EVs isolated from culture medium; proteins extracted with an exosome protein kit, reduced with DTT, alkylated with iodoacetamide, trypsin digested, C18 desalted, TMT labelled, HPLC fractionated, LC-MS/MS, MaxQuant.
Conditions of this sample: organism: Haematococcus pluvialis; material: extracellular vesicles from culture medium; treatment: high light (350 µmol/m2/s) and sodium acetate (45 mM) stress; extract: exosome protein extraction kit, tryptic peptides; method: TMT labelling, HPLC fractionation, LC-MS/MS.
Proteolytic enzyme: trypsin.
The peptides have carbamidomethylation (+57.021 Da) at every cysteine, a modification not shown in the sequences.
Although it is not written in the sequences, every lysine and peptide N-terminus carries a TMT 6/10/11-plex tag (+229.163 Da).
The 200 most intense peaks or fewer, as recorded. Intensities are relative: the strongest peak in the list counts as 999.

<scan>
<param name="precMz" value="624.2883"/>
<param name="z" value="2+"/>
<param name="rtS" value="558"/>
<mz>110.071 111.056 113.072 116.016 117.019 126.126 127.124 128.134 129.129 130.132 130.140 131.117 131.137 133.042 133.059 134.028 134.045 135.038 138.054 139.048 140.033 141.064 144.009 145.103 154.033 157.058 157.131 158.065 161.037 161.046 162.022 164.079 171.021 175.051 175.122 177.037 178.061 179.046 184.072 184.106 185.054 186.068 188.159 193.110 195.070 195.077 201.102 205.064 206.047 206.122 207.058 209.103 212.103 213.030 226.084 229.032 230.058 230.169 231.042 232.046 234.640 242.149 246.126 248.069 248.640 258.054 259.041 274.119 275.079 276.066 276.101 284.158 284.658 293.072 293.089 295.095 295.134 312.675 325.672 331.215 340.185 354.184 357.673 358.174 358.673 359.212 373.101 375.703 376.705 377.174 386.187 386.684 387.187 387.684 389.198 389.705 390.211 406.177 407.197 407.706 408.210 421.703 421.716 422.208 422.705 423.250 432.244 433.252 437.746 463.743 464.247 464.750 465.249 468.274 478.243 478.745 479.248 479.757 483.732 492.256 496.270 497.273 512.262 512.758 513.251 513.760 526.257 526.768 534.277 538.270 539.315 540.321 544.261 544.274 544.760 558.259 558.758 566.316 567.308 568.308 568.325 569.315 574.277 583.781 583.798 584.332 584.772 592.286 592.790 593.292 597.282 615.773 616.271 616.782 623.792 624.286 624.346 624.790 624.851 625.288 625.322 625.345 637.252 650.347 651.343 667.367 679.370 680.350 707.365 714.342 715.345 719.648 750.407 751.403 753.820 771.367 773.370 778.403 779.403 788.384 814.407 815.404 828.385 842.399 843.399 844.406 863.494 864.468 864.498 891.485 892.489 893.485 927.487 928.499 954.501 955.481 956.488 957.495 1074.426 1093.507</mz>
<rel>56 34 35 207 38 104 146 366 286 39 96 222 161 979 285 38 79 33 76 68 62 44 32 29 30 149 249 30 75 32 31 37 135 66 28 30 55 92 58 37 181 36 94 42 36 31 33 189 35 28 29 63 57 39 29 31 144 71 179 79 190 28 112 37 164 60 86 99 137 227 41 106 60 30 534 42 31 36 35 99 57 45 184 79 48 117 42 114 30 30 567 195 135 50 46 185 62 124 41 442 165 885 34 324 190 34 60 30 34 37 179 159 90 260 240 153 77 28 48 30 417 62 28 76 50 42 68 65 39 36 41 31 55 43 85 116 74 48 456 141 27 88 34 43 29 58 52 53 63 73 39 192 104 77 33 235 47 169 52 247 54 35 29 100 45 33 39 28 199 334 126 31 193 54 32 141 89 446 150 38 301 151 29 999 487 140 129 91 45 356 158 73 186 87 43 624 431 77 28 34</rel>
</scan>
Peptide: EHAM[+15.9949]GAICN
Conf.: confident
PTMs: oxidation on M4
Elemental formula: C47[13C]4H83N14[15N]O17S2
Mass error: -1.4 ppm
Explained intensity: 63%
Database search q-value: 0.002
From protein: transketolase (HaLaN_17110, A0A699ZBN7)
Measured neutral mass: 1246.562 Da
Labelled peaks: 110.071 = H immonium | 126.126 = reporter | 127.124 = reporter | 128.134 = reporter | 129.129 = reporter | 130.132 = reporter | 130.140 = reporter | 131.137 = reporter | 133.042 = C(cam) immonium | 133.059 = y1 | 134.045 = C(cam) immonium 13C | 205.064 = M[+15.9949]G internal | 209.103 = HA internal | 230.169 = cleaved tag | 242.149 = GAI internal | 246.126 = IC-CO internal | 274.119 = IC internal | 275.079 = y2-H2O | 276.066 = y2-NH3 | 276.101 = AM[+15.9949]G internal | 293.089 = y2 | 331.215 = a1 | 357.673 = b4^2 | 358.174 = b4^2 13C | 358.673 = b4^2 13C2 | 359.212 = b1 | 377.174 = b5-H2O^2 | 386.187 = b5^2 | 406.177 = y3 | 421.703 = b6^2 | 422.208 = b6^2 13C | 468.274 = a2 | 478.243 = b7^2 | 478.745 = b7^2 13C | 479.248 = b7^2 13C2 | 496.270 = b2 | 497.273 = b2 13C | 539.315 = a3 | 558.259 = b8^2 | 558.758 = b8^2 13C | 567.308 = b3 | 568.308 = b3 13C | 569.315 = b3 13C2 | 592.286 = p-CH4SO^2 | 592.790 = p-CH4SO^2 13C | 593.292 = p-CH4SO^2 13C2 | 615.773 = p-NH3^2 | 616.271 = p-NH3^2 13C | 624.286 = p^2 | 624.790 = p^2 13C | 625.288 = p^2 13C2 | 650.347 = b4-CH4SO | 707.365 = b5-CH4SO | 714.342 = b4 | 715.345 = b4 13C | 771.367 = b5 | 778.403 = b6-CH4SO | 779.403 = b6-CH4SO 13C | 814.407 = a6 | 815.404 = a6 13C | 842.399 = b6 | 843.399 = b6 13C | 844.406 = b6 13C2 | 891.485 = b7-CH4SO | 892.489 = b7-CH4SO 13C | 893.485 = b7-CH4SO 13C2 | 927.487 = a7 | 928.499 = a7 13C | 955.481 = b7 | 956.488 = b7 13C | 957.495 = b7 13C2